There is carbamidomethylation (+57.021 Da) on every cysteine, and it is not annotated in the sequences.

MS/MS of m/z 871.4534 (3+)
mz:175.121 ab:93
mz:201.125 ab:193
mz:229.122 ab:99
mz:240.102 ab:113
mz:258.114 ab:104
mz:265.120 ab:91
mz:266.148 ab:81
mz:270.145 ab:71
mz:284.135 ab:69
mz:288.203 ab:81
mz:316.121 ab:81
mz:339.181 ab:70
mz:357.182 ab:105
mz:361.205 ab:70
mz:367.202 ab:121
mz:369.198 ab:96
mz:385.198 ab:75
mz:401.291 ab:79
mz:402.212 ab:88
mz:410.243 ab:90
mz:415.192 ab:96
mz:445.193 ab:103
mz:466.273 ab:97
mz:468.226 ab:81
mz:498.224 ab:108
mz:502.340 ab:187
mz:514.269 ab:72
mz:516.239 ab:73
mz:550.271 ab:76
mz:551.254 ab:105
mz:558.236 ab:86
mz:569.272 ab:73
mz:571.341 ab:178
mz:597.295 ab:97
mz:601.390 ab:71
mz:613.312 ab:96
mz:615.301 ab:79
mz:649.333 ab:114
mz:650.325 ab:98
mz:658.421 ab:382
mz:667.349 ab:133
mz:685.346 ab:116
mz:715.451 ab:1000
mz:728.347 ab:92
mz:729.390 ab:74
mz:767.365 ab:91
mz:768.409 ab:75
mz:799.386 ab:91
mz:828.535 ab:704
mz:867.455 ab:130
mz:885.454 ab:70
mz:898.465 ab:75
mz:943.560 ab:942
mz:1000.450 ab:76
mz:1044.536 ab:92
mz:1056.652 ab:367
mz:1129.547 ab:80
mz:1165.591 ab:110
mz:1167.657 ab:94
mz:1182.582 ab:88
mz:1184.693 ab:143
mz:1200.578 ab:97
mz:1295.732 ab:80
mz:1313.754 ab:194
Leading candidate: TVSNPSVTVEDAVEQIDIGGVTLLR - 99%
PTMs: none
Molecular formula: C112H190N30O41
Error: -12.3 ppm
Intensity explained: 62%
Bond coverage: 16 of 24
Source protein: Bifunctional purine biosynthesis protein ATIC (ATIC, A0A671X2J0)
Organism: Sparus aurata
Observed mass: 2611.338 Da
Residues whose order the peaks leave open: T1-V2, S3-V7, T8-V9, E10-D11, G20-V21
Peaks accounted for: y1 (175.121); y2 (288.203); y3 (401.291); y4 (502.340); y6 (658.421); y7 (715.451); y8 (828.535); y9 (943.560); y10 (1056.652); y11 (1184.693); y12 (1313.754); b2 (201.125); b7 (685.346); b9 (885.454); b11 (1129.547); b12 (1200.578); y11-NH3 (1167.657); y12-H2O (1295.732); b3-H2O (270.145); b7-H2O (667.349); b9-H2O (867.455); b12-H2O (1182.582); internal-VE (229.122); internal-VEQ (357.182); internal-TVED (445.193)

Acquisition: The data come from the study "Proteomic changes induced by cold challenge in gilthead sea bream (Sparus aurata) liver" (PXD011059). This sample is of Sparus aurata origin. Enzymatic digestion was performed using trypsin. Instrument | Q-Tof Ultima.